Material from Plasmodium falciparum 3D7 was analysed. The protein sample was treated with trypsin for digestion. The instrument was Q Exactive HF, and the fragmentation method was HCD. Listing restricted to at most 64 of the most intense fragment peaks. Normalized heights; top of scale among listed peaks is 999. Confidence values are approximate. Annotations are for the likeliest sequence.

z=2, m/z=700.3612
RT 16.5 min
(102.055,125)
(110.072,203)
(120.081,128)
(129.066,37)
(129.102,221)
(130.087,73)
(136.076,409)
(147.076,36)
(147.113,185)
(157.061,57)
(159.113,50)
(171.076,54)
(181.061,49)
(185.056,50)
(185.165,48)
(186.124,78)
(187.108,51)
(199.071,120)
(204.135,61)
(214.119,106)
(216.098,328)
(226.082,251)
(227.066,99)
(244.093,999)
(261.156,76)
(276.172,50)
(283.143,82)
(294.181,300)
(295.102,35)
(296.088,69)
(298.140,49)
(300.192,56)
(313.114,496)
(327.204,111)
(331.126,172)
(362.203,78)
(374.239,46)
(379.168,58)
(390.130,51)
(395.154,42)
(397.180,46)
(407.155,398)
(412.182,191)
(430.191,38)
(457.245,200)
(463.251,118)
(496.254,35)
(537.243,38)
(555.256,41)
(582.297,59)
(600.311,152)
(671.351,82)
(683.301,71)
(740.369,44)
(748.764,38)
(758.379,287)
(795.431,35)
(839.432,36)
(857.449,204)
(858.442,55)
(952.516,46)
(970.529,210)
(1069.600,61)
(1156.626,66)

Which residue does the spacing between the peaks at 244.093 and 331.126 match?
For a gap of 87.033, the match is serine (S), with residue mass 87.032.

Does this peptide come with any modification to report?
No modifications to list.

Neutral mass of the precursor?
(m/z − 1.00728) × 2 = 1398.708 Da.

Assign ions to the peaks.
{"imm. E": 102.06, "imm. H": 110.07, "internal AG": 129.07, "y1-H2O": 129.10, "y1-NH3": 130.09, "y1": 147.11, "y2-H2O": 186.12, "y2-NH3": 187.11, "y2": 204.14, "a2": 216.10, "b2-H2O": 226.08, "b2-NH3": 227.07, "b2": 244.09, "internal SVL": 300.19, "b3-H2O": 313.11, "b3": 331.13, "y4": 362.20, "internal SAHT": 397.18, "b4-H2O": 412.18, "b4": 430.19, "y5": 463.25, "y6-H2O": 582.30, "y6": 600.31, "y7": 671.35, "y8-H2O": 740.37, "y8": 758.38, "y9-H2O": 839.43, "y9": 857.45, "y10-H2O": 952.52, "y10": 970.53, "y11": 1069.60, "y12": 1156.63}

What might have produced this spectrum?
{"NESVLVSAHTSAGK": "99%"}

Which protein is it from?
ATP-dependent RNA helicase, putative (PF3D7_0602100, C6KSM1), residues 269 to 282.

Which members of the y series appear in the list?
y1, y2, y4, y5, y6, y7, y8, y9, y10, y11 and y12.

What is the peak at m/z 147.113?
The signal at m/z 147.113 corresponds to y1, namely the last residue (K), charge 1+.

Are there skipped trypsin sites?
None.